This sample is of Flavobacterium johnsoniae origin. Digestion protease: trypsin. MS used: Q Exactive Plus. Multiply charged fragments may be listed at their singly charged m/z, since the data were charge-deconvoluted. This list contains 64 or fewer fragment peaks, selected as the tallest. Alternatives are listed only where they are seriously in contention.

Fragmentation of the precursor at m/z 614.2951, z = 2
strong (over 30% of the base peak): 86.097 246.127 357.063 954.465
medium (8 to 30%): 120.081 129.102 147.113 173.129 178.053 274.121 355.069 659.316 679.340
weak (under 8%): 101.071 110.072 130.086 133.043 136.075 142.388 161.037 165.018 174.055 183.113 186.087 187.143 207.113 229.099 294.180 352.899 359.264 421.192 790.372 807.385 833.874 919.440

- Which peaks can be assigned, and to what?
    147.113 y1
  294.180 y2
  679.340 y6
  954.465 y8
  274.121 b2
  421.192 b3
  129.102 y1-H2O
  130.086 y1-NH3
  790.372 y7-NH3
  133.043 a1
  246.127 a2
  186.087 int(QG)
  86.097 immonium L/I
  101.071 immonium Q
  120.081 immonium F

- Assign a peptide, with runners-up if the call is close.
  #1 C[+57.0215]IFQGNDVFK (confidence 99%)

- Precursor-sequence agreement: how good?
  Calculation gives m/z 614.2950, hence an error of +0.2 ppm.